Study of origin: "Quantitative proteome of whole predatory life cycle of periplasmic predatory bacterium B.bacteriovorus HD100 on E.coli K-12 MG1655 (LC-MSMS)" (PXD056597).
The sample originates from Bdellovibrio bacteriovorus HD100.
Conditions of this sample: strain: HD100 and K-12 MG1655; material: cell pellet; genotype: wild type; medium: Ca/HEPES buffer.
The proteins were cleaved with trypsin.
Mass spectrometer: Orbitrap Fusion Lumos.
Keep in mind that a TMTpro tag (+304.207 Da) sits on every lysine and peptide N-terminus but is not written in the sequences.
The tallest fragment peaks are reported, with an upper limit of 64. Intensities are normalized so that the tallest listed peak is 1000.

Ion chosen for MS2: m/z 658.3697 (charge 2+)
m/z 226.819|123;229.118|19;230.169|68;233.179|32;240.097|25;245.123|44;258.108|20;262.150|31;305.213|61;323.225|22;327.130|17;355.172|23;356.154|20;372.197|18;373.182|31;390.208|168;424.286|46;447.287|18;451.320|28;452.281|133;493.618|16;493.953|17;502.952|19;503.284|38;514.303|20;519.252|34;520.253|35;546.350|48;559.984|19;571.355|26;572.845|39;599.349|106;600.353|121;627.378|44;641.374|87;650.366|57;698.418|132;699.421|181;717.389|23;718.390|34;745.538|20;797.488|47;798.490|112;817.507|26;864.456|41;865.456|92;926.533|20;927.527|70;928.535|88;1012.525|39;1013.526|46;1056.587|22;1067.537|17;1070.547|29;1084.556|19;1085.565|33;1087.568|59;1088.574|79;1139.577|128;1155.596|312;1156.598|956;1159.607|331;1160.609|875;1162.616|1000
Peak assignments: 245.12: y2-NH3 | 262.15: y2 | 305.21: whole tag | 372.20: y3-H2O | 373.18: y3-NH3 | 390.21: y3 | 424.29: a1 | 452.28: b1 | 519.25: y4 | 571.36: a2 | 599.35: b2 | 698.42: b3 | 717.39: y6 | 797.49: b4 | 864.46: y7 | 926.53: b5
Ranking:
* FFVVEQSR [high]
Monoisotopic mass: 1314.7257 Da | Precursor mass error: -0.6 ppm | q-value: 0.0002 | Residues the ladder does not order: S7-R8